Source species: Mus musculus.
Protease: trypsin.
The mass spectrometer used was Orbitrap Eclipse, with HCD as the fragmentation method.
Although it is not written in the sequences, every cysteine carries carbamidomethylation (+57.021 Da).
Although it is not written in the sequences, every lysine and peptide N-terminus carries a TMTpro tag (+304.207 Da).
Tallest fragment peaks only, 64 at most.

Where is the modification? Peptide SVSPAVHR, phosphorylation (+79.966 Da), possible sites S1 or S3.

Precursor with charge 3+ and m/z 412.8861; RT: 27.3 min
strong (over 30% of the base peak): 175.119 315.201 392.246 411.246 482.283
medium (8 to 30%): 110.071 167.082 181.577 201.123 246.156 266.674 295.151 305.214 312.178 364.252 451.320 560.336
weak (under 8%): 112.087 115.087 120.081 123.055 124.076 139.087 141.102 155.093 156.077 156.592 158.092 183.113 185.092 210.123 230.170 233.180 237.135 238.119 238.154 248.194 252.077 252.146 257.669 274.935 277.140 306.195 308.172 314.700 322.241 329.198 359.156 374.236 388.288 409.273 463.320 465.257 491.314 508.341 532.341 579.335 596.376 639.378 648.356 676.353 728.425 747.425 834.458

Supporting ion data: b1 at 392.246 and b2 at 491.314. Fit: S3, not S1. The modification is on S3: SVS[Phospho]PAVHR.

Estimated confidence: 0.99
Peak identities: 110.071 immonium H, 112.087 immonium R-NH3, 156.592 y2^2+, 158.092 y1-NH3, 175.119 y1, 237.135 int VH, 295.151 y2-NH3, 305.214 cleaved tag, 308.172 int AVH, 312.178 y2, 364.252 a1, 392.246 b1, 411.246 y3, 463.320 a2, 465.257 y4-NH3, 482.283 y4, 491.314 b2, 560.336 b3-H3PO4, 579.335 y5, 648.356 y6-H3PO4, 728.425 b5-H3PO4, 747.425 y7-H3PO4